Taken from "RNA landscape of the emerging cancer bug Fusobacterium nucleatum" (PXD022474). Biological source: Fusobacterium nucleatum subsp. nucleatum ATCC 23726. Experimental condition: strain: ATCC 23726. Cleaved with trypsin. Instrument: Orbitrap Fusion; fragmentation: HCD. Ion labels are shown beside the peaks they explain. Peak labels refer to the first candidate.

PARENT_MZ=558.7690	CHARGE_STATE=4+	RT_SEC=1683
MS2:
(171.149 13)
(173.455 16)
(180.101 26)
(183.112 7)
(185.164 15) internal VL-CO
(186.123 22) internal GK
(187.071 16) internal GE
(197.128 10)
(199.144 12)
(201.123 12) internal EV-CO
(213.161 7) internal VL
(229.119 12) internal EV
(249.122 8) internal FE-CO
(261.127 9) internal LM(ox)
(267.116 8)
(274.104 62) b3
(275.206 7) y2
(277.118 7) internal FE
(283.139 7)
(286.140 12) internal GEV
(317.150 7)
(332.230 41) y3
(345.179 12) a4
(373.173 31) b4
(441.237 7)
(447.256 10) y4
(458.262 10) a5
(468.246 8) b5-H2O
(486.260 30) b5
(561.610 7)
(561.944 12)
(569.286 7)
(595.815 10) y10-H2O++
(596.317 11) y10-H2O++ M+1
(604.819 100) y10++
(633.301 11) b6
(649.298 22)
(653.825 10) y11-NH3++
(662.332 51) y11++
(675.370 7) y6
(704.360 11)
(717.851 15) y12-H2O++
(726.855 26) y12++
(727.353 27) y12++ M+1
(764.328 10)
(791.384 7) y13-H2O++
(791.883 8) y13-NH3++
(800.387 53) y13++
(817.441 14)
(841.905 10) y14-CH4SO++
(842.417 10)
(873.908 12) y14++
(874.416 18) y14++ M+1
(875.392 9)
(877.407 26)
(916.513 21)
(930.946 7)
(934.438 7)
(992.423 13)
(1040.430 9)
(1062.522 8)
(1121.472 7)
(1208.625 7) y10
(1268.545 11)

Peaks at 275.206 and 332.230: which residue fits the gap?
The gap amounts to 57.024; the matching residue is glycine (G) at residue mass 57.021.

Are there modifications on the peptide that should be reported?
Yes; oxidation on M6 and deamidation on N9.

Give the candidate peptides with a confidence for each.
SGEVLM(ox)FEN(deam)TRFEDLDGKK (high, 99%)